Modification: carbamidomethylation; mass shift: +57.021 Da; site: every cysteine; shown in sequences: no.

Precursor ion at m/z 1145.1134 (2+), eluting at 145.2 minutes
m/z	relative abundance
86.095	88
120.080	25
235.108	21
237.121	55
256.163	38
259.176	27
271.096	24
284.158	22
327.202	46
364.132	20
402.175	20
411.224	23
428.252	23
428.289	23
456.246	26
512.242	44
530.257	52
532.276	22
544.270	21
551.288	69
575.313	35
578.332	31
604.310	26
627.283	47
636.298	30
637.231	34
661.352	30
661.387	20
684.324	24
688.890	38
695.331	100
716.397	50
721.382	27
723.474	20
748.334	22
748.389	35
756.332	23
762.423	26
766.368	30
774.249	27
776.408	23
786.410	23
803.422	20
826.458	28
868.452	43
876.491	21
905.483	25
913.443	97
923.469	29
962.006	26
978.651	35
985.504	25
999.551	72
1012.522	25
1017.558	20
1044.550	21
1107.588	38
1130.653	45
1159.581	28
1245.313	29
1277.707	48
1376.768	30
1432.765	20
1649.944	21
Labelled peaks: 695.331 y8, 913.443 y10, 86.095 immonium L/I, 999.551 b10-H2O, 551.288 y6, 237.121 y2, 716.397 b7, 1277.707 b12, 327.202 b4, 1130.653 b11, 256.163 b3, 1376.768 b13, 766.368 y9, 1159.581 y12, 456.246 b5, 120.080 immonium F, 1012.522 y11, 428.252 a5, 803.422 b8, 1017.558 b10
Rank 1: AALAEFISTLIFVFAGSGSGIAF
Chance of being right: 99%
Next best: none in contention
Mods: none | Molecular formula: C110H165N23O30 | Calculated monoisotopic mass: 2288.2093 Da | Mass error: +1.3 ppm | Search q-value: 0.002 | Neutral mass: 2288.212 Da | Order not shown by the fragments: A1-L3, F6-I7, T9-L10, G16-S17, G18-I21, A22-F23

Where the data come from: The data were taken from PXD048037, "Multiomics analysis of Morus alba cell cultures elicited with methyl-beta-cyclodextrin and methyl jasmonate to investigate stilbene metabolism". Species sampled: Morus alba. Proteins were proteolysed with trypsin. MS/MS on 6550 iFunnel Q-TOF LC/MS, fragmentation by CID.